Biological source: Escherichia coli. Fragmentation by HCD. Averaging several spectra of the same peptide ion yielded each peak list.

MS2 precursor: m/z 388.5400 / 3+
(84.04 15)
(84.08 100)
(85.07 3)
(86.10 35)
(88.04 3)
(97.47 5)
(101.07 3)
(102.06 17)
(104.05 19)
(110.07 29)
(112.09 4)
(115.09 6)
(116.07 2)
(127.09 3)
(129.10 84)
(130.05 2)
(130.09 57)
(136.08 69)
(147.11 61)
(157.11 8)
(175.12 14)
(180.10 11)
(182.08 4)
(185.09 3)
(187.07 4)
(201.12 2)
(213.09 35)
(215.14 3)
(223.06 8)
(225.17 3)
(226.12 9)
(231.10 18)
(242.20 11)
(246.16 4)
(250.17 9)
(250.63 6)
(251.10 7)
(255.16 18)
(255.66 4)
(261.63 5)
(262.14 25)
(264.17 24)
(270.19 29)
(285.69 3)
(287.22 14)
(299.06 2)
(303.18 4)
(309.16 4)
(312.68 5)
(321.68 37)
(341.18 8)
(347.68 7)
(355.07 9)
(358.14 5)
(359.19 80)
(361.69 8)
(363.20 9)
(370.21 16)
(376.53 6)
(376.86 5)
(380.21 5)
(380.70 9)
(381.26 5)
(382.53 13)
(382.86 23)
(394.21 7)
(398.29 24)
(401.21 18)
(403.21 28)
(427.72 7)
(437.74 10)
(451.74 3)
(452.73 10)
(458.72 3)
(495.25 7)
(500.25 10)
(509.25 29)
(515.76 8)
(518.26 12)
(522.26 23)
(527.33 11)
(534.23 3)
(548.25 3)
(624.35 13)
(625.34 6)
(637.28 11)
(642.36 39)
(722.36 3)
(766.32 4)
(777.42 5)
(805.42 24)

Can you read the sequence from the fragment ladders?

Converting the precursor at m/z 388.5400 (3+) to neutral mass gives 1162.598 Da.

y series (read from the C-terminus; start 19.018, water plus a proton):
y1 147.11: +128.09 = K
y2 262.14: +115.03 = D
y3 359.19: +97.05 = P
y4 522.26: +163.07 = Y
y5 637.28: +115.02 = D
y6 766.32: +129.04 = E
Going from the last y ion to the whole peptide (MH+): 397.29 = an unassigned stretch

b ions read from the N-terminal end; the starting point is a proton (1.007):
b2 270.19: +269.18 = perhaps L/I + R (order unknown)
b3 398.29: +128.10 = K
b4 527.33: +129.04 = E
b5 642.36: +115.03 = D
b6 805.42: +163.06 = Y
From: last b ion; to: whole peptide (MH+ - H2O); difference: 340.17 = an unassigned stretch

Combined: <gap 269.18>KEDYPDK. These steps give only the mass of each gap.

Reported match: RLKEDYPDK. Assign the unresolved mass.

The gap of 269.18 is RL, calculated 269.185.
Whole peptide: calculated 1162.598 Da, measured 1162.598.

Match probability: 0.99
Explained peaks: y1 +K (147.11); y2 +D (262.14); y3 +P (359.19); y3++ (180.10); y4 +Y (522.26); y4++ (261.63); y5 +D (637.28); y6 +E (766.32); b2 +RL (270.19); b3 +K (398.29); b4 +E (527.33); b4++ (264.17); b5 +D (642.36); b5++ (321.68); b6 +Y (805.42); b6++ (403.21); b7++ +P (451.74); b8++ +D (509.25); y1-H2O (129.10); y1-NH3 (130.09); y3-H2O (341.18); y8-H2O++ (495.25); b2-NH3++ (127.09); b3-NH3 (381.26); b4-H2O++ (255.16); b5-H2O (624.35); b5-NH3 (625.34); b5-H2O++ (312.68); b6-H2O++ (394.21); b8-H2O++ (500.25); a2 (242.20); a6 (777.42); parent-H2O+++ (382.53); parent-NH3+++ (382.86); internal-PD-CO (185.09); internal-PD (213.09); imm(E-H2O) (84.04); imm(K-NH3) (84.08); imm(L/I) (86.10); imm(D) (88.04); imm(E) (102.06); imm(R-NH3) (112.09); imm(Y) (136.08)